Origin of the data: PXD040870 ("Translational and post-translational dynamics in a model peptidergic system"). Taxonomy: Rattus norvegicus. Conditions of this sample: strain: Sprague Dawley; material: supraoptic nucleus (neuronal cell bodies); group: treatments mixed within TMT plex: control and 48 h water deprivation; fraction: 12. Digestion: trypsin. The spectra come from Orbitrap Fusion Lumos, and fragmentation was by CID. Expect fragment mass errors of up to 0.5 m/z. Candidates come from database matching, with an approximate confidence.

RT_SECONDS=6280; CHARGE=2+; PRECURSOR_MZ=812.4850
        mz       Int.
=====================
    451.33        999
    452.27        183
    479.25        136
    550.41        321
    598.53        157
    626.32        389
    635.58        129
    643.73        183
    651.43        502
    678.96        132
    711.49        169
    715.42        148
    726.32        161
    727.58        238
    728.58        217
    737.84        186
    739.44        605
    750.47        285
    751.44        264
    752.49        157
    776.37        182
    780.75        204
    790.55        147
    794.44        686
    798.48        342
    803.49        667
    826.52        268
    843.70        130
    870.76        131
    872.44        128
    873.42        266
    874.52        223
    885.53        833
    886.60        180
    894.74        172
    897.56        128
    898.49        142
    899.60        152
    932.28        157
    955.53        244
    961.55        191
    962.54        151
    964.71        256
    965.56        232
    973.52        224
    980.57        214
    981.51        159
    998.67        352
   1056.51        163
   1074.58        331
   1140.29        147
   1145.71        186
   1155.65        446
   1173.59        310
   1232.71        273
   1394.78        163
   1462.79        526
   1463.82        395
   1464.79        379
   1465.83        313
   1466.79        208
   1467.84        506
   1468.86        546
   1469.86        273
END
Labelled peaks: 550.41: y2 +VK(+304.21) | 651.43: y3 +T | 798.48: y4 +F | 885.53: y5 +S | 998.67: y6 +L | 1145.71: y7 +F | 1232.71: y8 +S | 479.25: b2 +(+304.21)-SS | 626.32: b3 +F | 739.44: b4 +L | 826.52: b5 +S | 973.52: b6 +F | 1074.58: b7 +T | 1173.59: b8 +V | 980.57: y6-H2O | 955.53: b6-H2O | 1056.51: b7-H2O | 1155.65: b8-H2O | 451.33: y1 or a2 | 803.49: p-H2O^2 | 886.60: y5 isotope | 981.51: y6-H2O isotope
Assignment: (+304.21)-SSFLSFTVK(+304.21), 0.99
Monoisotopic mass: 1622.9529 Da | Mass error: +1.6 ppm | Matched intensity: 46% | Bond coverage: 8 of 8 | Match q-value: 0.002 | Protein match: Calcium-dependent secretion activator 1 (Cadps, Q62717) | Termini: one end was not made by the enzyme | Residues whose order the peaks leave open: none